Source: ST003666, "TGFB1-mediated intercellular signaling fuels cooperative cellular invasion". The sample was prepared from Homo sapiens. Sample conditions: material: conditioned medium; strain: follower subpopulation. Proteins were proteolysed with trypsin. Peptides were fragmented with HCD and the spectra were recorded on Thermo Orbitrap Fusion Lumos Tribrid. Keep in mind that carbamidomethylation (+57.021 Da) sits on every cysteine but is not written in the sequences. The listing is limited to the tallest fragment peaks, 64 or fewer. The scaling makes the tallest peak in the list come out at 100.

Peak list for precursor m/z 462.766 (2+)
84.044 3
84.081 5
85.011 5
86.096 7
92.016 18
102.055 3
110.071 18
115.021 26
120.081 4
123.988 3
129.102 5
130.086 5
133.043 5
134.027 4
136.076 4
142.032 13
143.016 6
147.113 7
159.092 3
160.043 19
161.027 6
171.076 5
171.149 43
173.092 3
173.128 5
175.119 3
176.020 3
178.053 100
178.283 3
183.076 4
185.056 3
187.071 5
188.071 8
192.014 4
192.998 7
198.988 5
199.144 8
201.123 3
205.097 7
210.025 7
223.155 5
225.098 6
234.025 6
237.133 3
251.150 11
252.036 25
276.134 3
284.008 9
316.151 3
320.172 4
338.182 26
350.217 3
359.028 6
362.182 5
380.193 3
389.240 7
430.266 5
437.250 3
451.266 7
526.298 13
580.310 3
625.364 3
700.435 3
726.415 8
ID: SHILEGLR
Est. probability: 35%
Alternative assignments: none close
Precursor neutral mass: 923.517 Da
Peak labels: immonium E-H2O 84.044, immonium L/I 86.096, immonium E 102.055, immonium H 110.071, y1 175.119, b2 225.098, b3-H2O 320.172, b3 338.182, b4 451.266, b5 580.310, y6 700.435